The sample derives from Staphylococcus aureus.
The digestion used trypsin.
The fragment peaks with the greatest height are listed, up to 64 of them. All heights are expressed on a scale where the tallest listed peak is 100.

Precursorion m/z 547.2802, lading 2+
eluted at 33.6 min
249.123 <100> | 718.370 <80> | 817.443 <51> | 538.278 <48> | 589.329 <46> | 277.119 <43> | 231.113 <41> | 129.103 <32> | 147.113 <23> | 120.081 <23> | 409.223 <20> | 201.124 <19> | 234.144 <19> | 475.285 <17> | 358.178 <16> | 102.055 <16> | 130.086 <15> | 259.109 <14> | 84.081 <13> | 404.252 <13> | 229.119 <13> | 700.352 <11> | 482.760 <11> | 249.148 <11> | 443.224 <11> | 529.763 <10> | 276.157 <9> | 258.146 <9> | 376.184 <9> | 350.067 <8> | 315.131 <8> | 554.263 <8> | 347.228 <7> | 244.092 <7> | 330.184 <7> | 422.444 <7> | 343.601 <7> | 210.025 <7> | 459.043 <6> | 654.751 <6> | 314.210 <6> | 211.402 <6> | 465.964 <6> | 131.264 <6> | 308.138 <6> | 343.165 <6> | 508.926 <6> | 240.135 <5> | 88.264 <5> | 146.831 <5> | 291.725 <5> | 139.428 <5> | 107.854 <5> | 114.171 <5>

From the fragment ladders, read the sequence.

Precursor: m/z 547.2802; charge: 2+; neutral mass: 1092.546 Da.

Reading the y ions from the C-terminus, with water plus a proton (19.018) as the start:
y1 147.113: +128.095 = K
y2 276.157: +129.044 = E
y3 404.252: +128.095 = K
y4 475.285: +71.033 = A
y5 589.329: +114.044 = N
y6 718.370: +129.041 = E
y7 817.443: +99.073 = V
Subtracting the last y ion from MH+: 276.11 = possibly E + F

The b ladder begins at 1.007 (a proton) and is read from the N-terminus:
b2 277.119: +276.112 = possibly E + F
b3 376.184: +99.065 = V

Combined: <276.112>VENAKEK. These steps give only the mass of each gap.

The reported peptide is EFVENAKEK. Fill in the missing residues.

276.112: EF, 276.111 by calculation
Total: 1092.545 Da calculated, 1092.546 Da from the precursor.

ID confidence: firm
Explained peaks: 249.123 -> a2; 718.370 -> y6; 817.443 -> y7; 538.278 -> prec-H2O++; 589.329 -> y5; 277.119 -> b2; 129.103 -> y1-H2O; 147.113 -> y1; 120.081 -> immonium F; 409.223 -> y7++; 201.124 -> internal VE-CO; 475.285 -> y4; 358.178 -> b3-H2O; 102.055 -> a1; 130.086 -> y1-NH3; 259.109 -> b2-H2O; 84.081 -> immonium K-NH3; 404.252 -> y3; 229.119 -> internal VE; 700.352 -> y6-H2O; 482.760 -> y8++; 443.224 -> internal ENAK; 276.157 -> y2; 258.146 -> y2-H2O; 376.184 -> b3; 315.131 -> internal ENA; 244.092 -> internal EN; 343.165 -> internal VEN